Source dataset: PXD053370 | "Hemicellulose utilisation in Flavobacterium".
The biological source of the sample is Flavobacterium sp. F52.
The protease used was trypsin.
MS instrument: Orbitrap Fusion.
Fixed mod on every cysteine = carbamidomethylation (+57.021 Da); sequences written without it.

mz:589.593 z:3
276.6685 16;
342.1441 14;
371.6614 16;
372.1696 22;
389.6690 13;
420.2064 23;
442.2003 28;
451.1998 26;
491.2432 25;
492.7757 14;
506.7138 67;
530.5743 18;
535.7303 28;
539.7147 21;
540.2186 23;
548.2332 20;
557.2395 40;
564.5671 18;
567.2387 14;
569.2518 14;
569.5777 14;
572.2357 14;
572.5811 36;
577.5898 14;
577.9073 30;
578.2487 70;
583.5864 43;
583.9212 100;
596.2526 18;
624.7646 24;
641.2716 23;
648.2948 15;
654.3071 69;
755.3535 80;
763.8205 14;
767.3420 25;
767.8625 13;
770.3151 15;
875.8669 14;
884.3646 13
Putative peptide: AYHHSSSNQTYAGESK [0.99]
PTMs: none | Share of listed intensity explained: 56% | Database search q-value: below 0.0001 | Order not fixed by the main ion series: A1-H3, H4-S5, G13-K16
Annotated peaks: 420.2064 (y(4)), 491.2432 (y(5)), 654.3071 (y(6)), 755.3535 (y(7)), 372.1696 (b(3)), 596.2526 (b(5)), 342.1441 (b(6)²⁺), 770.3151 (b(7)), 884.3646 (b(8)), 506.7138 (b(9)²⁺), 557.2395 (b(10)²⁺), 578.2487 (b(5)-H2O), 548.2332 (b(10)-H2O²⁺), 583.5864 (parent-H2O³⁺), 583.9212 (parent-NH3³⁺)